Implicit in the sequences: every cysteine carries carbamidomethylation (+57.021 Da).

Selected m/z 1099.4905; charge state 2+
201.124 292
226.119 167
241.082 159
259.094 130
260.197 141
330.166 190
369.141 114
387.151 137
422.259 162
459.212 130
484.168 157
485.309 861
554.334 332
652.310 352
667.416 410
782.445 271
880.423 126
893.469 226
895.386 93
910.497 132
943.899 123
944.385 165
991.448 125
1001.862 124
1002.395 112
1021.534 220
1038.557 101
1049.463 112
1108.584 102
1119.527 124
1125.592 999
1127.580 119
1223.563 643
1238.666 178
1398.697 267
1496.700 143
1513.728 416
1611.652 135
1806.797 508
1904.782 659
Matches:
- TVEEQDCLSQQDLS(ph)PQLK (confidence 0.99)
Calculated monoisotopic mass: 2196.9610 Da
Error: +2.5 ppm
Backbone bonds with an ion: 9 of 17
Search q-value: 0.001
Taxon: Homo sapiens
Annotated peaks:
201.124 b2
226.119 internal PQ
241.082 internal EE-H2O
259.094 internal EE
260.197 y2
330.166 b3
369.141 internal EEQ-H2O
387.151 internal EEQ
459.212 b4
485.309 y4
554.334 y5-H3PO4
652.310 y5
667.416 y6-H3PO4
782.445 y7-H3PO4
880.423 y7
910.497 y8-H3PO4
991.448 y8-NH3
1038.557 y9-H3PO4
1119.527 y9-NH3
1125.592 y10-H3PO4
1223.563 y10
1238.666 y11-H3PO4
1398.697 y12-H3PO4
1496.700 y12
1513.728 y13-H3PO4

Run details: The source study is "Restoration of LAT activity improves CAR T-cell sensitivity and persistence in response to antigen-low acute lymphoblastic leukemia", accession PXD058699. Sample organism: Homo sapiens. Proteolysis: trypsin. What were the spectra measured on? Q Exactive HF-X. Fragment peaks have been charge-reduced to 1+ wherever their charge could be determined.